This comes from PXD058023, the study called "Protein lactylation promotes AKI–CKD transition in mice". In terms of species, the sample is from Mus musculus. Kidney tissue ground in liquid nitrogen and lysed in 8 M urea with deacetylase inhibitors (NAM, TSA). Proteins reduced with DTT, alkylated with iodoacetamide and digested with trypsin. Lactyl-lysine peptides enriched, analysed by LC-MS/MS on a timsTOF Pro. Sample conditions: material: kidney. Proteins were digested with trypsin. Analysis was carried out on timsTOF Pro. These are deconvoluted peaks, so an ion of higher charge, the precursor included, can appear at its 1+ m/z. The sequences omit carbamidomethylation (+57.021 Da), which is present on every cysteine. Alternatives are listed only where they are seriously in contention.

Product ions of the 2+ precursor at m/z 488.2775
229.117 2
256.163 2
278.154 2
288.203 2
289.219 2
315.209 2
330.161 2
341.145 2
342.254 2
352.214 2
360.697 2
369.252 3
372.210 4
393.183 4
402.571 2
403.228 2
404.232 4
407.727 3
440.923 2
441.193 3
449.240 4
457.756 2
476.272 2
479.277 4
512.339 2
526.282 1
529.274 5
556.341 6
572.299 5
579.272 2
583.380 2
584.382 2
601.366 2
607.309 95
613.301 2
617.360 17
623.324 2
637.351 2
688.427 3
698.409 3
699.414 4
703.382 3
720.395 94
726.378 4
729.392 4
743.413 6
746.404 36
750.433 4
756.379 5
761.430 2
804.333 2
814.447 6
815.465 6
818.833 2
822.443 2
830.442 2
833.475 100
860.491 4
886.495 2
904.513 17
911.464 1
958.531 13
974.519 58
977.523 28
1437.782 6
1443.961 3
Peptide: AALIK[+86.0368]DMK - 0.90
Mods: hydroxyisobutyrylation on K5
Monoisotopic mass: 974.5471 Da
Precursor mass error: -6.8 ppm
Intensity explained: 55%
Bond coverage: 6 of 7
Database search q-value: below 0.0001
Source protein: Heme oxygenase 2 (Hmox2, O70252)
Residues: 106-113
Species: Mus musculus
Observed mass: 974.540 Da
Order taken from the database: M7-K8
Peak identities: b_3+ (256.163) | y_2+ (278.154) | y_5++ (360.697) | b_4+ (369.252) | y_3+ (393.183) | parent-H2O++ (479.277) | ALIK[+86.0368] internal (512.339) | b_5+ (583.380) | y_4+ (607.309) | b_6+ (698.409) | y_5-NH3+ (703.382) | y_5+ (720.395) | y_6-H2O+ (815.465) | y_6+ (833.475) | y_7-H2O+ (886.495) | y_7+ (904.513)